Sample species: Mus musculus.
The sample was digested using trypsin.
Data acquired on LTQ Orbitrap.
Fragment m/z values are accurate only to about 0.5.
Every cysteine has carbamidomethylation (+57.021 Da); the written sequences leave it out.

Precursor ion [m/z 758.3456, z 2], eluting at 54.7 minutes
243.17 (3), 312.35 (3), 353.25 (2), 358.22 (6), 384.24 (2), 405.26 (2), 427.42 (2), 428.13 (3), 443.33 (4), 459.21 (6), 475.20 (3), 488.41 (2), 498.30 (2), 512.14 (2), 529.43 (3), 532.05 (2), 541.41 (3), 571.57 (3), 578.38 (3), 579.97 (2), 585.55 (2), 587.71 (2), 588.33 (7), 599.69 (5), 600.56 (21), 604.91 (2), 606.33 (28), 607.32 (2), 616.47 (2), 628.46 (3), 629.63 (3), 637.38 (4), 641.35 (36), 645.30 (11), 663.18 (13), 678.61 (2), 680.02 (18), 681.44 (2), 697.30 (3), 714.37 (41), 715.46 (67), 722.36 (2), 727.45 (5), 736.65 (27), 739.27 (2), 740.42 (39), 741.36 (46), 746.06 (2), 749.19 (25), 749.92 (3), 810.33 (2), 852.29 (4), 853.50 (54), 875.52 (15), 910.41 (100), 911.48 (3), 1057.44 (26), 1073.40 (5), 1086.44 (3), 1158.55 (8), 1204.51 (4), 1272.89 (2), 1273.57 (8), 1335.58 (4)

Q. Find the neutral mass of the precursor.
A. (m/z − 1.00728) × 2 = 1514.677 Da.

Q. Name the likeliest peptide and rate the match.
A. LEDTFGPDPTMMR[+6.0201] [0.99]

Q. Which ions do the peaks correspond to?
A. {"y3": 443.33, "y5": 641.35, "y7": 853.50, "y7(2+)": 427.42, "y8": 910.41, "y9": 1057.44, "y9(2+)": 529.43, "y10": 1158.55, "y11": 1273.57, "y11(2+)": 637.38, "b2": 243.17, "b3": 358.22, "b4": 459.21, "b5": 606.33, "b6": 663.18, "b8": 875.52, "b10": 1073.40, "b11": 1204.51, "b12": 1335.58, "b5-18": 588.33, "b6-18": 645.30, "a5": 578.38, "prec-18(2+)": 749.19, "b5 13C": 607.32, "y8 13C": 911.48}

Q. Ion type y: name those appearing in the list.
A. y3, y5, y7, y8, y9, y10 and y11.

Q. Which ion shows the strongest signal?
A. Ion: y8. m/z: 910.41. Corresponds to the last 8 residues (GPDPTMMR), charge 1+.

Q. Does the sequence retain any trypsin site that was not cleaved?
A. No, none.

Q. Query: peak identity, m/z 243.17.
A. You are looking at b2 at m/z 243.17, which corresponds to the first 2 residues (LE), charge 1+.